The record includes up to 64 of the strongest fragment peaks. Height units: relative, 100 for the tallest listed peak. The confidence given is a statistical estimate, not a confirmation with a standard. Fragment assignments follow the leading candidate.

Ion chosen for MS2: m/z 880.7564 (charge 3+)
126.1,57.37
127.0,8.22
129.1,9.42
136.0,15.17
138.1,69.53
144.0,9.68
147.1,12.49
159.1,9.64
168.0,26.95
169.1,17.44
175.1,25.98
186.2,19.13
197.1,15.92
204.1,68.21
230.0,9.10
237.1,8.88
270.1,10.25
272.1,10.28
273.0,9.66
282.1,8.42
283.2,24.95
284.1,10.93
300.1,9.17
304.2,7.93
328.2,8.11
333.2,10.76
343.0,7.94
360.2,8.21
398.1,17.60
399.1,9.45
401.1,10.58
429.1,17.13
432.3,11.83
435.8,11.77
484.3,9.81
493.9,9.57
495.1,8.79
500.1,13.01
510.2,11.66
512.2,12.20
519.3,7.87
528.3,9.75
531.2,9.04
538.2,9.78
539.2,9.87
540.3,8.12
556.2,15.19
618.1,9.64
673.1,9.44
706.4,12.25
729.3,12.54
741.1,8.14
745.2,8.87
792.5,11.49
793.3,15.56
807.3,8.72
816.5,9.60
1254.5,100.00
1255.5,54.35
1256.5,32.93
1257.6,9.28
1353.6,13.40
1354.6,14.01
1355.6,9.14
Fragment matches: 175.1 y1, 272.1 y2, 673.1 y5, 528.3 y9(2+), 807.3 y14(2+), 126.1 b2(2+), 432.3 b3, 618.1 b5, 706.4 b12(2+), 793.3 b14(2+)
Best match: HLT(ph)SVLPCPRVKACSPTPHPS(ph)PR
Confidence in the match: very low, 20%
Next best: HLT(ph)SVLPCPRVKACSPT(ph)PHPSPR (very low, 20%); HLT(ph)SVLPCPRVKACS(ph)PTPHPSPR (very low, 10%); HLTS(ph)VLPCPRVKACSPT(ph)PHPSPR (very low, 10%); something else (low, 40%)
Neutral mass: 2639.247 Da

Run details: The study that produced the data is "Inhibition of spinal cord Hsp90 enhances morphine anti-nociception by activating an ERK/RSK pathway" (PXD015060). The biological source of the sample is Mus musculus. Sample conditions: material: spinal cord lysate; extract: SDS-PAGE gel slice, in-gel trypsin digest. Recorded on Orbitrap Fusion Lumos. MS2 resolution: low (0.5 m/z tolerance).